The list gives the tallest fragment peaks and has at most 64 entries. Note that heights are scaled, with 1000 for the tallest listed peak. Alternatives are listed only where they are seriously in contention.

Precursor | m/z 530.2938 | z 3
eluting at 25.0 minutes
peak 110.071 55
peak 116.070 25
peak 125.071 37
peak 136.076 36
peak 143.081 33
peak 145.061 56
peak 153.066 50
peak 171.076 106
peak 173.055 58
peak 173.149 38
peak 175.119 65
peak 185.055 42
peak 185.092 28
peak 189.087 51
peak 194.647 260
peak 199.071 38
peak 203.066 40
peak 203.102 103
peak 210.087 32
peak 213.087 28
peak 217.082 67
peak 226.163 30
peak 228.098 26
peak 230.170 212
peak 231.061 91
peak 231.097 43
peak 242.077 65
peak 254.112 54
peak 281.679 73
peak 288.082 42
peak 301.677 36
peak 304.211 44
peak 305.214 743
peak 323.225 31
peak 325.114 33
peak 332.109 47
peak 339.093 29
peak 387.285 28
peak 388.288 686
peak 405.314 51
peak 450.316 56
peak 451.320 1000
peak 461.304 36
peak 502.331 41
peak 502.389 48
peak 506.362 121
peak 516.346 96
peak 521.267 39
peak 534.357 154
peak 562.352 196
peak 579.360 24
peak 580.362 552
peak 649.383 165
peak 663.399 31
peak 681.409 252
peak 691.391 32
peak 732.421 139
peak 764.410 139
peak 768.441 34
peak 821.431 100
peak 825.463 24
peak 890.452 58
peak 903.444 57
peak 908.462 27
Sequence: K[TMTpro]TDDGSTEK[TMTpro]
Probability: 95%
Elemental formula: C54[13C]14H115N13[15N]4O25
Error: -0.3 ppm
Share of listed intensity explained: 66%
Cleavages seen: 7 of 8
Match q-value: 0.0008
Taxon: Mus musculus
Ions assigned:
451.320: y1
305.214: tag ion
580.362: y2
681.409: y3
562.352: y2-18
649.383: b3
534.357: b2
764.410: b4
506.362: a2
171.076: internal ST-18
203.102: internal TE-28
821.431: b5
516.346: b2-18
231.061: internal DD
281.679: y2-18(2+)
217.082: internal TD
173.055: internal DG
890.452: b6-18
145.061: internal GS
405.314: a1
189.087: internal ST
332.109: internal TDD
231.097: internal TE
288.082: internal DDG
203.066: internal DD-28
199.071: internal TD-18
768.441: y4
663.399: y3-18
226.163: y1(2+)
213.087: internal TE-18
908.462: b6
825.463: y5

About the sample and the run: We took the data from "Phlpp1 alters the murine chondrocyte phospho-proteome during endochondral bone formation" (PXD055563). Sample from Mus musculus. Peptides were produced with trypsin as the protease. Note that the instrument was Orbitrap Fusion Lumos.